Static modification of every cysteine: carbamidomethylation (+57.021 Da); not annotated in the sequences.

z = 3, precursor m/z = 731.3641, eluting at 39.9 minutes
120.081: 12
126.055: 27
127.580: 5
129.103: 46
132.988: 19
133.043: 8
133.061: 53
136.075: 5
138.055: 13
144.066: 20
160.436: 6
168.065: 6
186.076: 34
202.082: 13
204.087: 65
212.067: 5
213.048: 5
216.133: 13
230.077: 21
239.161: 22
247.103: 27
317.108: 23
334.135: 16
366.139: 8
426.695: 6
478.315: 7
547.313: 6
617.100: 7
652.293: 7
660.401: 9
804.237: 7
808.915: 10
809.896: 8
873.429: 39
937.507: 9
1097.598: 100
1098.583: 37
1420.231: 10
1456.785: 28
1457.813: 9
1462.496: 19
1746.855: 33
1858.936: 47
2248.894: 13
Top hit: SKAFLLTPRNQEACELSNN
How sure: 0.99
Calculated monoisotopic mass: 2191.0692 Da
Precursor mass error: +0.6 ppm
Intensity explained: 35%
Bonds covered: 9 of 18
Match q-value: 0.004
Species: Homo sapiens
Measured neutral mass: 2191.070 Da
Residues the ladder does not order: S1-K2, A3-L5, T7-A13
Interpreted peaks:
* 120.08 = immonium F
* 133.04 = immonium C(cam)
* 133.06 = y1+
* 216.13 = b2+
* 230.08 = y2-NH3+
* 247.10 = y2+
* 317.11 = y3-NH3+
* 334.14 = y3+
* 547.31 = b5+
* 660.40 = b6+
* 808.92 = b14++
* 873.43 = b15++
* 1456.79 = b13+
* 1858.94 = b16+

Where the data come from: The origin of the sample is Homo sapiens. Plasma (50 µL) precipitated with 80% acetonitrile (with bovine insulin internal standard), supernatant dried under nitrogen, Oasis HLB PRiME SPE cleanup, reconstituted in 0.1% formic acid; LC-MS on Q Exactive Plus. Conditions of this sample: material: blood plasma; extract: acetonitrile precipitation and HLB solid-phase extraction (peptides). The spectra come from peptides that were not subjected to protease digestion.